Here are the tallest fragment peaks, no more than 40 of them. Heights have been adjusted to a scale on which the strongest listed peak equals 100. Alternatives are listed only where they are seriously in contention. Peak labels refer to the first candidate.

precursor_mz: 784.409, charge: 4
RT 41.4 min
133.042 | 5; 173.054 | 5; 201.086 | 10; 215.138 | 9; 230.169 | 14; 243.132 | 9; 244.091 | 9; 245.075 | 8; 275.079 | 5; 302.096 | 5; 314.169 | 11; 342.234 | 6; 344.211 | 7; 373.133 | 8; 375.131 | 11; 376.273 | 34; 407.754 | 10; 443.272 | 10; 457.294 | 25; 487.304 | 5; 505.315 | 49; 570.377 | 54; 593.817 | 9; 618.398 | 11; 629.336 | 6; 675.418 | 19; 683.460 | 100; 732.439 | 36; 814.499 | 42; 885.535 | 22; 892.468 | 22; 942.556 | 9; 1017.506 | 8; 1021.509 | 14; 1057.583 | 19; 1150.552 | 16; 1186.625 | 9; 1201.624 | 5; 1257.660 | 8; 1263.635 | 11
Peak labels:
- y1+, 376.273
- y2+, 505.315
- y3+, 618.398
- y4+, 675.418
- y5+, 732.439
- y6+, 892.468
- y7+, 1021.509
- y8+, 1150.552
- y9+, 1263.635
- b1+, 344.211
- b2+, 457.294
- b3+, 570.377
- b4+, 683.460
- b5+, 814.499
- b6+, 885.535
- b7+, 942.556
- b8+, 1057.583
- b9+, 1186.625
- b10+, 1257.660
- y2-H2O+, 487.304
- internal GD, 173.054
- internal EA, 201.086
- internal TI, 215.138
- internal EI, 243.132
- internal AGD, 244.091
- internal DE, 245.075
- internal C(+57.02)GG, 275.079
- internal GDE, 302.096
- internal IAE, 314.169
- internal AGDE, 373.133
- internal MAGD, 375.131
- imm C(cam), 133.042
- cleaved tag, 230.169
What it could be:
1. (+229.16)-NILIMAGDEASTIAEIIEEC(+57.02)GGLEK(+229.16) (0.99)
Formula: C129[13C]8H230N30[15N]2O46S2 | Share of listed intensity explained: 92% | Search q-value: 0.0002 | Order not fixed by the main ion series: S11-I16

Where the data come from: Digestion protease: trypsin. Ion dissociation was performed by HCD.